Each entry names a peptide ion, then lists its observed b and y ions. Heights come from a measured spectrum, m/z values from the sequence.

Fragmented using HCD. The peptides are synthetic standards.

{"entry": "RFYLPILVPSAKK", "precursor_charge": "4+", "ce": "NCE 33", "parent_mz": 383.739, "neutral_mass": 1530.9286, "peakList": {"467.240": [1.000, "b3"],"530.330": [0.730, "y5"],"580.324": [0.440, "b4"],"304.177": [0.260, "b2"],"742.482": [0.210, "y7"],"265.668": [0.160, "y5++"],"433.277": [0.160, "y4"],"629.398": [0.150, "y6"],"275.208": [0.100, "y2"],"346.245": [0.070, "y3"],"147.113": [0.060, "y1"],"855.566": [0.050, "y8"],"318.211": [0.040, "y9+++"],"476.813": [0.040, "y9++"],"790.461": [0.020, "b6"],"315.203": [0.010, "y6++"]}}

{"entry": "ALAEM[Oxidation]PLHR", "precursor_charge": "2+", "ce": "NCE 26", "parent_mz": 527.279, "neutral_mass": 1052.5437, "peakList": {"435.219": [1.000, "y7++"],"869.430": [1.000, "y7"],"522.315": [0.750, "y4"],"185.128": [0.470, "b2"],"798.393": [0.430, "y6"],"669.350": [0.360, "y5"],"491.761": [0.340, "y8++"],"175.119": [0.200, "y1"],"256.166": [0.170, "b3"],"385.208": [0.170, "b4"],"879.439": [0.170, "b8"],"399.700": [0.160, "y6++"],"312.178": [0.150, "y2"],"532.244": [0.130, "b5"]}}

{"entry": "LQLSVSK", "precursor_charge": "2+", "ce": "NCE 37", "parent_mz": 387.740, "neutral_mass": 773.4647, "peakList": {"234.145": [1.000, "y2"],"242.150": [0.280, "b2"],"420.245": [0.260, "y4"],"147.113": [0.230, "y1"],"333.213": [0.190, "y3"],"533.329": [0.140, "y5"],"661.388": [0.020, "y6"]}}

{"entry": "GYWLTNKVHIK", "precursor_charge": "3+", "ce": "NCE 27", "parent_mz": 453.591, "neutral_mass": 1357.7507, "peakList": {"569.840": [1.000, "y9++"],"476.801": [0.311, "y8++"],"221.092": [0.222, "b2"],"839.510": [0.178, "y7"],"420.259": [0.144, "y7++"],"147.113": [0.056, "y1"],"260.197": [0.056, "y2"],"481.758": [0.056, "b8++"],"397.256": [0.044, "y3"],"496.324": [0.044, "y4"],"738.462": [0.044, "y6"],"952.594": [0.033, "y8"],"369.735": [0.022, "y6++"],"407.171": [0.022, "b3"],"624.419": [0.022, "y5"]}}

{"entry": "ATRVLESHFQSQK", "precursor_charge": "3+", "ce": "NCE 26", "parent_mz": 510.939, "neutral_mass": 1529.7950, "peakList": {"431.214": [1.000, "y7++"],"637.330": [0.776, "y5"],"670.388": [0.702, "b6"],"447.743": [0.492, "b8++"],"692.852": [0.358, "b12++"],"628.823": [0.328, "b11++"],"585.307": [0.313, "b10++"],"147.113": [0.284, "y1"],"757.420": [0.284, "b7"],"387.698": [0.239, "y6++"],"521.277": [0.209, "b9++"],"490.262": [0.194, "y4"],"362.203": [0.119, "y3"],"774.389": [0.090, "y6"],"541.346": [0.075, "b5"],"894.479": [0.075, "b8"],"679.862": [0.045, "y11++"],"319.169": [0.030, "y5++"],"601.812": [0.030, "y10++"],"861.421": [0.030, "y7"],"1041.548": [0.030, "b9"]}}

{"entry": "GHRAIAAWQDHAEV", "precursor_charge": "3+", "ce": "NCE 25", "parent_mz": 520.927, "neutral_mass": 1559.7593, "peakList": {"339.196": [1.000, "b7++"],"722.347": [0.980, "b13++"],"677.384": [0.860, "b7"],"303.677": [0.720, "b6++"],"432.235": [0.700, "b8++"],"698.310": [0.550, "y6"],"884.390": [0.430, "y7"],"606.347": [0.380, "b6"],"442.698": [0.360, "y7++"],"570.252": [0.310, "y5"],"118.086": [0.300, "y1"],"268.159": [0.300, "b5++"],"496.265": [0.260, "b9++"],"657.826": [0.230, "b12++"],"535.310": [0.190, "b5"],"622.308": [0.180, "b11++"],"955.427": [0.180, "y8"],"863.464": [0.110, "b8"],"422.226": [0.100, "b4"],"1026.464": [0.100, "y9"],"455.225": [0.090, "y4"],"683.847": [0.090, "y12++"],"478.217": [0.080, "y8++"],"247.129": [0.060, "y2"],"349.659": [0.050, "y6++"],"513.736": [0.050, "y9++"],"195.088": [0.040, "b2"],"211.617": [0.040, "b4++"],"553.778": [0.040, "b10++"],"318.166": [0.030, "y3"],"1106.549": [0.030, "b10"],"351.189": [0.020, "b3"],"176.098": [0.010, "b3++"]}}

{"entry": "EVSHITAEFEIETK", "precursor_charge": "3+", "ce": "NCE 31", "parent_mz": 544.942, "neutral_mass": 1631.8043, "peakList": {"490.287": [1.000, "y4"],"619.330": [0.990, "y5"],"766.398": [0.930, "y6"],"248.160": [0.890, "y2"],"377.203": [0.410, "y3"],"867.421": [0.250, "b8"],"895.441": [0.200, "y7"],"147.113": [0.190, "y1"],"383.703": [0.170, "y6++"],"566.293": [0.170, "b5"],"453.209": [0.150, "b4"],"738.378": [0.150, "b7"],"966.478": [0.120, "y8"],"667.341": [0.110, "b6"],"702.854": [0.080, "y12++"],"1067.526": [0.080, "y9"],"1014.489": [0.050, "b9"],"229.118": [0.040, "b2"],"1180.610": [0.040, "y10"],"245.647": [0.030, "y4++"],"1143.532": [0.030, "b10"],"434.214": [0.020, "b8++"],"659.338": [0.020, "y11++"],"590.808": [0.010, "y10++"]}}

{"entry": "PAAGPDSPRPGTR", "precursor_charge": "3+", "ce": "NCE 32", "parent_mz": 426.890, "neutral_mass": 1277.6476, "peakList": {"591.305": [1.000, "y12++"],"555.786": [0.910, "y11++"],"385.717": [0.590, "y7++"],"520.268": [0.310, "y10++"],"169.097": [0.260, "b2"],"491.757": [0.110, "y9++"],"175.119": [0.100, "y1"],"430.241": [0.100, "y4"],"240.134": [0.060, "b3"],"342.201": [0.030, "y6++"],"297.156": [0.020, "b4"],"509.235": [0.020, "b6"]}}